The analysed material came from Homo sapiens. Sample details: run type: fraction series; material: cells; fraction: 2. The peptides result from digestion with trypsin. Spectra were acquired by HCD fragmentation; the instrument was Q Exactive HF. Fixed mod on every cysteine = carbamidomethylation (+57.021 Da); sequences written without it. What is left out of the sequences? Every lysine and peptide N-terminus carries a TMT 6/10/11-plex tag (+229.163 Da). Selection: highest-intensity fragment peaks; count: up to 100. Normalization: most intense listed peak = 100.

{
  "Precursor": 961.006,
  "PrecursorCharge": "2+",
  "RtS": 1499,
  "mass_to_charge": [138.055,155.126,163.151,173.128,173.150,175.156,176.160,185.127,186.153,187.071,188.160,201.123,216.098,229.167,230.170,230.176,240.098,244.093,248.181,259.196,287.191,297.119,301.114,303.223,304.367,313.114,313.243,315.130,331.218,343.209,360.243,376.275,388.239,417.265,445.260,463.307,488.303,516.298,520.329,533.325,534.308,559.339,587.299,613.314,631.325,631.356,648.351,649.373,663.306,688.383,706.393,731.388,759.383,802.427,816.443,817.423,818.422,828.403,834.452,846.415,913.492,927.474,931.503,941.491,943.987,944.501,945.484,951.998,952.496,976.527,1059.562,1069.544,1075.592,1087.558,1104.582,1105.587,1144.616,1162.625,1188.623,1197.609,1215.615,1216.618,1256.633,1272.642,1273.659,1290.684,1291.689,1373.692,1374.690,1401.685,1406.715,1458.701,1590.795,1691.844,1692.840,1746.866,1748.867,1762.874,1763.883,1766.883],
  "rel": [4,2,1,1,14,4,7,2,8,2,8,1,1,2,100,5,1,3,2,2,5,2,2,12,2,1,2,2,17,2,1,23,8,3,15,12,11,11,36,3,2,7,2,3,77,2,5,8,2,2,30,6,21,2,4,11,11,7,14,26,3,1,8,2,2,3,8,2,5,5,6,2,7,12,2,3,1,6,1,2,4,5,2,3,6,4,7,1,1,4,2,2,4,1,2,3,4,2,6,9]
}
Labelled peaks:
173.13  SL-CO internal
187.07  AD internal
201.12  SL internal
216.10  QS internal
230.17  tag ion
244.09  DQ internal
301.11  GGAD internal
303.22  a1
315.13  ADQ internal
331.22  b1
360.24  a2
376.28  y1
388.24  b2
417.27  a3
445.26  b3
463.31  y2
488.30  a4
516.30  b4
520.33  y3
613.31  b5-H2O
631.33  b5
631.36  y4-H2O
649.37  y4
688.38  y5-H2O
706.39  y5
731.39  a6
759.38  b6
816.44  y6-H2O
817.42  y6-NH3
818.42  a7
828.40  b7-H2O
834.45  y6
846.42  b7
941.49  b8-H2O
944.50  y7-H2O
945.48  y7-NH3
952.00  p-H2O 2+
952.50  p-NH3 2+
1059.56  a9
1069.54  b9-H2O
1075.59  y8
1087.56  b9
1144.62  y9-H2O
1162.63  y9
1197.61  b10-H2O
1215.62  b10
1216.62  b10 13C
1272.64  b11
1273.66  y10-NH3
1290.68  y10
1291.69  y10 13C
1373.69  a12
1374.69  a12 13C
1401.69  b12
1458.70  b13
1590.80  y14
ID: TGGADQSLQQGEGSK, probability 0.99
Mods: only the fixed ones; Formula: C73[13C]8H135N21[15N]2O30; Calculated monoisotopic mass: 1919.9954 Da; Bonds covered: 13 of 14; Source protein: Signal recognition particle 19 kDa protein (SRP19, P09132); Position in protein: 122-136; Organism: Homo sapiens; Order taken from the database: L8-Q9